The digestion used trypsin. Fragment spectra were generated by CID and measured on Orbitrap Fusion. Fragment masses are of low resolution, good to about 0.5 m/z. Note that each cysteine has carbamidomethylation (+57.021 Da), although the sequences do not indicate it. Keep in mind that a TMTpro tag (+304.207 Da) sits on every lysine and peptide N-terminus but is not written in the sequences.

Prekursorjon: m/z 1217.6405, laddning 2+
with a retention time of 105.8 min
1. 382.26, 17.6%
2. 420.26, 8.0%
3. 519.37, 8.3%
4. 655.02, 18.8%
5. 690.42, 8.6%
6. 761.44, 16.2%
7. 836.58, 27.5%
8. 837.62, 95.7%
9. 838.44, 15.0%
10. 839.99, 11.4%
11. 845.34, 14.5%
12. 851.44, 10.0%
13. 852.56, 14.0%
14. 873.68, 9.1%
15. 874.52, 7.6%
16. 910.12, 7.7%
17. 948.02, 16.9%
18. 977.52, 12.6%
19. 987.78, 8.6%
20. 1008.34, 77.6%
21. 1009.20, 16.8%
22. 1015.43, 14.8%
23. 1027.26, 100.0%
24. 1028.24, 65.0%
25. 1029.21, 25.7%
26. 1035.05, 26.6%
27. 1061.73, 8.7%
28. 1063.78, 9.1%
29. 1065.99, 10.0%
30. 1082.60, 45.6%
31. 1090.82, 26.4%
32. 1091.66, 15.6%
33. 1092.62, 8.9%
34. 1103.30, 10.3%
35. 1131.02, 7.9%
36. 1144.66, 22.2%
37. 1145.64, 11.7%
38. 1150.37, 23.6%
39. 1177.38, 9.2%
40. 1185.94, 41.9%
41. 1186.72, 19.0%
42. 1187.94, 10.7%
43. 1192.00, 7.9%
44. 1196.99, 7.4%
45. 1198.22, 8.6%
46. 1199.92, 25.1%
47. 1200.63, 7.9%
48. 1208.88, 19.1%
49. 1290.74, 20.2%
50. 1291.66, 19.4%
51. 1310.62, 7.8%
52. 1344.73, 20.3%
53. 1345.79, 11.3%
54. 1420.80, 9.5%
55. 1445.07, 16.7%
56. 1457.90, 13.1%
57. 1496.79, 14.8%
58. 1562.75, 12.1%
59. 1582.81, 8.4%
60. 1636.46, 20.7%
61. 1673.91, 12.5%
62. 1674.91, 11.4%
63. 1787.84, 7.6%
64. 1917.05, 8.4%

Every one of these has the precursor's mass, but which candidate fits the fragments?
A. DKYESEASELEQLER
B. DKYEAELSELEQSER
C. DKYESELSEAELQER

Answer: B

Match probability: 0.99
Fragment annotation:
ion	m/z
y4	519.37
y6	761.44
y8	977.52
y11	1290.74
y13	1582.81
y14(2+)	1008.34
b1	420.26
b2	852.56
b4	1144.66
b6	1344.73
b7	1457.90
b9	1673.91
b9(2+)	837.62
a3	987.78
precursor-H2O(2+)	1208.88
b4 13C	1145.64
y11 13C	1291.66
b6 13C	1345.79
b9 13C	1674.91